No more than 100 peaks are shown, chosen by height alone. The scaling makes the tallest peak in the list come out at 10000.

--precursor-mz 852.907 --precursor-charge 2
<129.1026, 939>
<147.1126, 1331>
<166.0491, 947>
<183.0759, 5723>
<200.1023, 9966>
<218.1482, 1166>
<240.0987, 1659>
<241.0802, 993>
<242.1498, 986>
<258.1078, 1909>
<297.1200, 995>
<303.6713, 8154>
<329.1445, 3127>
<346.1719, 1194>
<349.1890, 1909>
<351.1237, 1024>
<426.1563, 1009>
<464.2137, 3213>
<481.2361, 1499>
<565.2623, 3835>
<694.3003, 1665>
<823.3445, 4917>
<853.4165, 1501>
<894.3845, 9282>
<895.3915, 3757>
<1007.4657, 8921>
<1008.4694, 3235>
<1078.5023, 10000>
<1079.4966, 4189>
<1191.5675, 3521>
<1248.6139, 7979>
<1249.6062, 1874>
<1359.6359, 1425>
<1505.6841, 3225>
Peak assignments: 147.1126 (y1 +K), 218.1482 (y2 +A), 349.1890 (y3 +M), 464.2137 (y4 +D), 565.2623 (y5 +T), 694.3003 (y6 +E), 823.3445 (y7 +E), 894.3845 (y8 +A), 1007.4657 (y9 +L), 1078.5023 (y10 +A), 1248.6139 (y12 +GL), 200.1023 (b2 +AQ), 329.1445 (b3 +E), 129.1026 (y1-H2O), 1359.6359 (y13-NH3), 183.0759 (b2-NH3), 240.0987 (internal-QE-H2O), 242.1498 (internal-GLA), 258.1078 (internal-QE), 895.3915 (y8 isotope), 1008.4694 (y9 isotope), 1079.4966 (y10 isotope)
Candidate peptides:
* AQEQGLALAEETDMAK [99%]
Calculated monoisotopic mass: 1703.8036 Da | Explained intensity: 78% | Bonds covered: 13 of 15 | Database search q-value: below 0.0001 | Taxon: Streptococcus mutans | Observed mass: 1703.799 Da | Stretches of unproven order: A1-Q2, G5-L6

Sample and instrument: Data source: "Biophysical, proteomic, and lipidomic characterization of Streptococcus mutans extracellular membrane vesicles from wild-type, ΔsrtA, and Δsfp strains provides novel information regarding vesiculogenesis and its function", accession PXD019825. The material is from Streptococcus mutans serotype C. Sample conditions: material: cytoplasmic membrane; medium: Terleckyj defined medium; genotype: wild type. Digestion protease: trypsin. The mass spectrometer used for acquisition was Q Exactive HF.